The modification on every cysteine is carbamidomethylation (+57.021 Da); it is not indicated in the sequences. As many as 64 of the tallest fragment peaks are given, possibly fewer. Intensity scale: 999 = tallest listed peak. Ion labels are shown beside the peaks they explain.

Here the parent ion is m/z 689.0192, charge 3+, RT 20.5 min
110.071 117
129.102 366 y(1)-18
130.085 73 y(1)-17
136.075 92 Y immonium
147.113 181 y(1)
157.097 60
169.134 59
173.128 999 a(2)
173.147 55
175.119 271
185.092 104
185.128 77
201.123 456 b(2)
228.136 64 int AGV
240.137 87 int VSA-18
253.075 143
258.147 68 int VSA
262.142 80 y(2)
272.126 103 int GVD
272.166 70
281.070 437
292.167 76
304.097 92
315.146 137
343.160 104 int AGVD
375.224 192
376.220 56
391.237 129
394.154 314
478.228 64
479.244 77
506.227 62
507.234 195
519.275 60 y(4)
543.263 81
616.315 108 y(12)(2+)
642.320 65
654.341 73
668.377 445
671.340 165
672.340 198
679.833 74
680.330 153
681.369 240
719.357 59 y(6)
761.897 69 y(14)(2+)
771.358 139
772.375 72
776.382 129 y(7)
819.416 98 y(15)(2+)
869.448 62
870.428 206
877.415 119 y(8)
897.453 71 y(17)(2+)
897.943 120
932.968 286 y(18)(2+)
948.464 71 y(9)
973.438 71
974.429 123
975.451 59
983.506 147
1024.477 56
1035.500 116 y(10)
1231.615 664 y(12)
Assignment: SLAGVDYKPVSATGAEEKDK [very high, 99%]
PTMs: none
Formula: C89H145N23O33
Calculated mass: 2064.0375 Da
Mass error: -0.8 ppm
From protein: Bifunctional glutamate/proline--tRNA ligase (EPRS1, A0AAA9TMZ2)
Protein positions: 950-969
Measured neutral mass: 2064.036 Da

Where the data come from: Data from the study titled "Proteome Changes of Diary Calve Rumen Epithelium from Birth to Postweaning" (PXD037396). Taxon: Bos taurus. The sample: strain: Holstein; material: rumen epithelium. Digested with trypsin. How were the spectra acquired? On Q Exactive HF, using HCD.